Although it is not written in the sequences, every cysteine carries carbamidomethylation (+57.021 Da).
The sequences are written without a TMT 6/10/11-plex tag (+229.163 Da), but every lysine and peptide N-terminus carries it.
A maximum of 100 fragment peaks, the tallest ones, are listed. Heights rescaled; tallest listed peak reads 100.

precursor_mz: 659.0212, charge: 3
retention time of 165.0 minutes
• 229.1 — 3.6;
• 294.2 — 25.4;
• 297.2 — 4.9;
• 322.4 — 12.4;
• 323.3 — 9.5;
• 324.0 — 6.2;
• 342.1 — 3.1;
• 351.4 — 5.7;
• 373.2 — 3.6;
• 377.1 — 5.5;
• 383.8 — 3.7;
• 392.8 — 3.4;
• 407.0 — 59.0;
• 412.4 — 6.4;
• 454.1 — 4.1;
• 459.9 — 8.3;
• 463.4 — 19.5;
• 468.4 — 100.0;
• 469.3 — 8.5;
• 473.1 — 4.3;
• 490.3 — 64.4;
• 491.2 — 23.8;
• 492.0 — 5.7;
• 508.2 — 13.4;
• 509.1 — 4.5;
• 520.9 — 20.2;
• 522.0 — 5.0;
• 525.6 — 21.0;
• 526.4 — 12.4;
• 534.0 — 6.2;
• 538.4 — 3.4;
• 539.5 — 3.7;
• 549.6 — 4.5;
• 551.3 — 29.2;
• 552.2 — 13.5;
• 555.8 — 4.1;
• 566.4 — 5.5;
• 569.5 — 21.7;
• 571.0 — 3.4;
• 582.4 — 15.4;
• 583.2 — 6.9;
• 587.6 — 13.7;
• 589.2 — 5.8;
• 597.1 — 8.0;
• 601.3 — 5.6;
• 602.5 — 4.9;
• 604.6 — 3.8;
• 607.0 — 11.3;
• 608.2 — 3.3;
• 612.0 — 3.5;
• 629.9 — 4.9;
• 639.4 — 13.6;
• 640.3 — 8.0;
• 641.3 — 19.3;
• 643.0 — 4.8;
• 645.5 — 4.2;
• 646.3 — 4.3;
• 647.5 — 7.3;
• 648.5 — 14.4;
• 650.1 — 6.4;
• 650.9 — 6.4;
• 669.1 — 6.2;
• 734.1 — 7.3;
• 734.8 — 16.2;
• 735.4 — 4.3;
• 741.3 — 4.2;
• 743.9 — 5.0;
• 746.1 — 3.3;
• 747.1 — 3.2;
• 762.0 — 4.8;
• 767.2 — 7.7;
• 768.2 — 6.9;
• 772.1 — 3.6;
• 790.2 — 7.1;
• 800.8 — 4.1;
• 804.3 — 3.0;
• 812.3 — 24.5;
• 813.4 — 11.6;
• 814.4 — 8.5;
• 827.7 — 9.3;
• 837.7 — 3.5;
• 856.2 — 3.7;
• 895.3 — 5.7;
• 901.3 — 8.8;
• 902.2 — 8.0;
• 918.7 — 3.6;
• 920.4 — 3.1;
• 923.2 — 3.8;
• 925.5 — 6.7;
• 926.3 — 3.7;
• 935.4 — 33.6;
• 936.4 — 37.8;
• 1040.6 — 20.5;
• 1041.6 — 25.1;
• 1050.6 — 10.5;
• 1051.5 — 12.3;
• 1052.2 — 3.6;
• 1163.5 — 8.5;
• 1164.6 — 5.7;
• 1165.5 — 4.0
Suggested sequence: FLPPQLDPAQMWFR
ID confidence: 0.99
Lower-ranked matches: nothing close
PTMs: only the fixed ones
Calculated mass: 1974.0389 Da
Precursor error: +1.5 ppm
Explained intensity: 50%
Protein match: Histidine phosphatase superfamily (PAPYR_1751, A0ABQ8UR72)
Location: 117-130
Order not shown by the fragments: none
Assignments:
468.4  y7++
490.3  b2
407.0  b5++
935.4  y7
812.3  b5
491.2  b2 M+1
569.5  b8++
525.6  y8++
1040.6  b7
520.9  b7++
463.4  b6++
582.4  y9++
639.4  y4
508.2  y3
322.4  y2
813.4  b5 M+1
1050.6  y8
827.7  b12++
901.3  b13++
1163.5  y9
767.2  y5
925.5  b6
1164.6  y9 M+1
377.1  b1
509.1  y3 M+1
646.3  y10++
926.3  b6 M+1

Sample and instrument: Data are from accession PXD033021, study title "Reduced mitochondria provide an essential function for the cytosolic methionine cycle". Derived from Paratrimastix pyriformis. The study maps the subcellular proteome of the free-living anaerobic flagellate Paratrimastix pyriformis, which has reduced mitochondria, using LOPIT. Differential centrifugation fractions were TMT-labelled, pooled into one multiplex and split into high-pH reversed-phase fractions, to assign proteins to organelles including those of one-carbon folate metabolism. Conditions of this sample: material: cells; tmt channels: differential centrifugation subcellular fractions (LOPIT). Digestion: trypsin. Note that the data were acquired on Orbitrap Fusion with CID fragmentation. Fragment masses are of low resolution, good to about 0.5 m/z.